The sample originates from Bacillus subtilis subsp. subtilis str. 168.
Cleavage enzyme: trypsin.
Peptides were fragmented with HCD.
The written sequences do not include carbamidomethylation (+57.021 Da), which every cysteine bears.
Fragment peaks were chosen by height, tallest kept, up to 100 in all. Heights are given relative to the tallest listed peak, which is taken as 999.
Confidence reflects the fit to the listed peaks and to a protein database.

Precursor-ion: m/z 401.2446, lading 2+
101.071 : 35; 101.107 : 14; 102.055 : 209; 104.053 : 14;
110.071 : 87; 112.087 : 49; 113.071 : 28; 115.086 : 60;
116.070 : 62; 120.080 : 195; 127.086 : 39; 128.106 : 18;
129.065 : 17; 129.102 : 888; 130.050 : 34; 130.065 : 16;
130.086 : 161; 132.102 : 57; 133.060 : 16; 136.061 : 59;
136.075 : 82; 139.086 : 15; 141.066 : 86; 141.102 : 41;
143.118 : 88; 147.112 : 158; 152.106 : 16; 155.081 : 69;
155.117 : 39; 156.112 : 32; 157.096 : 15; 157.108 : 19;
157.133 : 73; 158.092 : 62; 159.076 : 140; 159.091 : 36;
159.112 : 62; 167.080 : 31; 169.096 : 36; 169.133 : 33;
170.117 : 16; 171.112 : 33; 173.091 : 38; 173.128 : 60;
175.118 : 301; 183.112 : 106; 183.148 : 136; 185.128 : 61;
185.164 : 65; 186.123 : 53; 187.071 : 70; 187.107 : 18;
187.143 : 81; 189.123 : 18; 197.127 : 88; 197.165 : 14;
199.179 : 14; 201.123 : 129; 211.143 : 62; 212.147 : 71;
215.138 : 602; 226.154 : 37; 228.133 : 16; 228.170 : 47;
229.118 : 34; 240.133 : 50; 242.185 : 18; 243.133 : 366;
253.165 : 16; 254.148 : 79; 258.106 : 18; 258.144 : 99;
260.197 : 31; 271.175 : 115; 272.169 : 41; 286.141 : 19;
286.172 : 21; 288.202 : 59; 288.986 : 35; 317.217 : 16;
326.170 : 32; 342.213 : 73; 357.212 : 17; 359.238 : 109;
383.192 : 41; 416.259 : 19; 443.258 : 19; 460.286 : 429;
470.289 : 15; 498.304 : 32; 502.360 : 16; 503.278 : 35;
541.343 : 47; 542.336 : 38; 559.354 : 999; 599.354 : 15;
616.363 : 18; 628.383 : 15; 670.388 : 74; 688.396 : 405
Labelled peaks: 175.118 y1 +R | 288.202 y2 +I | 359.238 y3 +A | 460.286 y4 +T | 559.354 y5 +V | 688.396 y6 +E | 243.133 b2 +LE | 157.108 y1-18 | 158.092 y1-17 | 271.175 y2-17 | 342.213 y3-17 | 541.343 y5-18 | 670.388 y6-18 | 215.138 a2 | 155.081 int. TA-18 | 157.133 int. AI-28 | 173.091 int. TA | 173.128 int. VT-28 | 183.112 int. VT-18 | 185.128 int. AI | 201.123 int. VT | 229.118 int. EV | 286.172 int. TAI | 102.055 E immonium | 112.087 R-17 immonium
Assignment: LEVTAIR
Assignment confidence: 0.99
Mods: none
Elemental formula: C35H64N10O11
Theoretical neutral mass: 800.4756 Da
Precursor error: -1.2 ppm
Share of listed intensity explained: 51%
Cleavages seen: 6 of 6
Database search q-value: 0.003
From protein: Small ribosomal subunit protein uS11 (rpsK, P04969)
Species: Bacillus subtilis
Measured neutral mass: 800.475 Da